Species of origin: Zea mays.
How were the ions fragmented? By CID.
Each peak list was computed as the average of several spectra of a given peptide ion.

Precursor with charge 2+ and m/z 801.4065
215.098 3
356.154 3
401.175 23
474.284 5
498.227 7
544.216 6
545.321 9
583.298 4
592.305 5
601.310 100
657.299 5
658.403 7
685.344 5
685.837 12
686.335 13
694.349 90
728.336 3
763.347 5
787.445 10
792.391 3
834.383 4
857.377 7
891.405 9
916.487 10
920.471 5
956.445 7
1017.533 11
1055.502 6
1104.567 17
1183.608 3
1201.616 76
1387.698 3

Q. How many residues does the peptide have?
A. Its length is 14 residues.

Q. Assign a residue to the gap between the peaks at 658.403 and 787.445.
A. The observed gap, 129.042, agrees with the residue mass of glutamate (E), 129.043.

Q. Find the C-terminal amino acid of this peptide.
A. Lysine (K)

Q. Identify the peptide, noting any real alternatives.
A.
- DVWPSTEEIAEVVK (0.99)

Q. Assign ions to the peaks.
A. 215.10 = b2+ | 401.18 = b3+ | 474.28 = y4+ | 498.23 = b4+ | 544.22 = int PSTEE | 545.32 = y5+ | 592.31 = y11-H2O++ | 601.31 = y11++ | 657.30 = int PSTEEI | 658.40 = y6+ | 685.34 = y12-H2O++ | 685.84 = y12-NH3++ | 686.34 = y12-NH3++ isotope | 694.35 = y12++ | 787.45 = y7+ | 792.39 = p-H2O++ | 916.49 = y8+ | 1017.53 = y9+ | 1104.57 = y10+ | 1183.61 = y11-H2O+ | 1201.62 = y11+ | 1387.70 = y12+

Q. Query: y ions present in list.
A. y4, y5, y6, y7, y8, y9, y10, y11 and y12.